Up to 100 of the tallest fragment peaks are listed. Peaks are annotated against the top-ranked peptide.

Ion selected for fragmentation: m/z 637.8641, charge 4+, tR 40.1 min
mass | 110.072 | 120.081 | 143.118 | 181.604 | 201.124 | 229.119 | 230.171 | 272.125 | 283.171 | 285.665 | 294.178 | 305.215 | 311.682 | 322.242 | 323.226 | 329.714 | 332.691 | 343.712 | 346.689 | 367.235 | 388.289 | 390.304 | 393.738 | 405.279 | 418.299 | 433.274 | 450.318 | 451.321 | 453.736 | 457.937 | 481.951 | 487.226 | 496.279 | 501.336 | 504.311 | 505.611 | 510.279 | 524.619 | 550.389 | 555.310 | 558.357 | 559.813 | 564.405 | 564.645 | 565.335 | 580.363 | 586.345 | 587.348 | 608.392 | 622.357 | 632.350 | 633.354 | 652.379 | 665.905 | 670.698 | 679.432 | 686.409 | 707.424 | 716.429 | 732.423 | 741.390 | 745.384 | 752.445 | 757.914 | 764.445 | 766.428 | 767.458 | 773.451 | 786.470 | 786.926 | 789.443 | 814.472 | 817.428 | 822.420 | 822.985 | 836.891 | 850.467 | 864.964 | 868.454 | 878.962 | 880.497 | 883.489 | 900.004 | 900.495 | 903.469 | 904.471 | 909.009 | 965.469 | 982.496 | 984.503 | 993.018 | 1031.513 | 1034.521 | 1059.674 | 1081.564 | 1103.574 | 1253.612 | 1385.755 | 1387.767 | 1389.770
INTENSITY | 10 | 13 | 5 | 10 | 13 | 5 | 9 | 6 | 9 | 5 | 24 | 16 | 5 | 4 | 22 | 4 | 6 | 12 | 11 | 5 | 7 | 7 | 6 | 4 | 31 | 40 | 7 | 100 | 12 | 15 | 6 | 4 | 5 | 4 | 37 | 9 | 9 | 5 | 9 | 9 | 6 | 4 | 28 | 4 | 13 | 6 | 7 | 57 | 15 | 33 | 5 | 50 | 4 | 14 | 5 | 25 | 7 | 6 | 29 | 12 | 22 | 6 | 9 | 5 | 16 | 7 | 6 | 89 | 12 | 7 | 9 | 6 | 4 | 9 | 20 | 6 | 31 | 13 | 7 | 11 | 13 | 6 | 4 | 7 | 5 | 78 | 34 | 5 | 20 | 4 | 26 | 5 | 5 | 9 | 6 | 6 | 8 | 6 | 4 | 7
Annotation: 451.32 y1 +K[TMTpro]; 564.41 y2 +L; 679.43 y3 +D; 1059.67 y7; 608.39 y8++ +R; 665.91 y9++ +D; 716.43 y10++ +T; 773.45 y11++ +N; 822.99 y12++ +V; 880.50 y13++ +D; 909.01 y14++ +G; 433.27 b1 +[TMTpro]-Q; 504.31 b2 +A; 633.35 b3 +T[Formyl]; 732.42 b4 +V; 789.44 b5 +G; 904.47 b6 +D; 745.38 b11++; 822.42 b13++ +PG; 878.96 b14++ +L; 993.02 b16++ +LD; 707.42 y10-H2O++; 764.45 y11-H2O++; 814.47 y12-NH3++; 900.00 y14-H2O++; 900.50 y14-NH3++; 984.50 b16-NH3++; 405.28 a1; 201.12 int(T[Formyl]V-CO); 229.12 int(T[Formyl]V); 272.13 int(VGD); 487.23 int(NTDR); 496.28 int(PGLLD); 305.22 whole tag
Suggested sequence: [TMTpro]-QAT[Formyl]VGDVNTDRPGLLDLK[TMTpro] (0.90)
Calculated monoisotopic mass: 2547.4154 Da; Mass error: +4.7 ppm; Bond coverage: 16 of 17; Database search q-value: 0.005; From protein: Acyl-CoA-binding protein (Dbi, P31786); Organism: Mus musculus; Observed mass: 2547.427 Da; Residues the ladder does not order: P12-G13

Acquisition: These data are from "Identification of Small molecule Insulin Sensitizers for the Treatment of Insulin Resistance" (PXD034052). The sample is from Mus musculus. Sample details: multiplex: pooled TMTpro-16plex channels of mixed experimental conditions. Digestion enzyme: trypsin. Tandem mass spectra were obtained on Orbitrap Eclipse by means of HCD fragmentation.